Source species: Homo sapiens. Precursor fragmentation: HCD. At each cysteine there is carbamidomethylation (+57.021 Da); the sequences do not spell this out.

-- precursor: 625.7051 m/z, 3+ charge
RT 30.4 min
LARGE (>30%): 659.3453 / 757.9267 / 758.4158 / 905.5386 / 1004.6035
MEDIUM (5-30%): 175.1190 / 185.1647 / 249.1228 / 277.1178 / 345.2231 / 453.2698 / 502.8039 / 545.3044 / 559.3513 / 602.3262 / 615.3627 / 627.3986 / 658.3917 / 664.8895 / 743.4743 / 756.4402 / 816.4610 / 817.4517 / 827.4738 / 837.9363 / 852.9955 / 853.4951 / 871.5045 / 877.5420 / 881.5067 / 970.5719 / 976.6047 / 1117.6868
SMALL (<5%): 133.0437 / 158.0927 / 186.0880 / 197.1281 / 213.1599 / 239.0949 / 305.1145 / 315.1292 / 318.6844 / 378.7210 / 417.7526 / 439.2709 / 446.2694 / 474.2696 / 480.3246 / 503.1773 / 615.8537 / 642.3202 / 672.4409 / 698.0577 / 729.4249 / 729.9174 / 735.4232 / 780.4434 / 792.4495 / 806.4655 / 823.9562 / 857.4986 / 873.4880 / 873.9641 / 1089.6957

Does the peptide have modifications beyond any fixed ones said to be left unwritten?
No, none to report.

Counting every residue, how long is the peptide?
A total of 17 residues.

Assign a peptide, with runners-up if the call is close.
LGPWRPVVVLVGQEAVR
Confidence: 99%
Competing matches: n/a

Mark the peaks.
659.3453 [y6]; 758.4158 [y7]; 1004.6035 [b9]; 905.5386 [b8]; 871.5045 [y8]; 1117.6868 [b10]; 453.2698 [b8++]; 602.3262 [y5]; 502.8039 [b9++]; 175.1190 [y1]; 976.6047 [a9]; 185.1647 [internal VL-CO]; 559.3513 [b10++]; 970.5719 [y9]; 881.5067 [y16++]; 853.4951 [y8-H2O]; 345.2231 [y3]; 877.5420 [a8]; 852.9955 [y15++]; 474.2696 [y4]; 213.1599 [internal VL]; 186.0880 [internal GQ]; 806.4655 [b7]; 792.4495 [b15-H2O++]; 197.1281 [internal PV]; 158.0927 [y1-NH3]; 1089.6957 [a10]; 315.1292 [internal GQE]; 642.3202 [y6-NH3]

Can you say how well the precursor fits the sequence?
The theoretical value, m/z 625.7036, yields a relative error of +2.4 ppm.

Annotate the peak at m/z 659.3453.
m/z 659.3453 is y6: the last 6 residues (GQEAVR), charge 1+.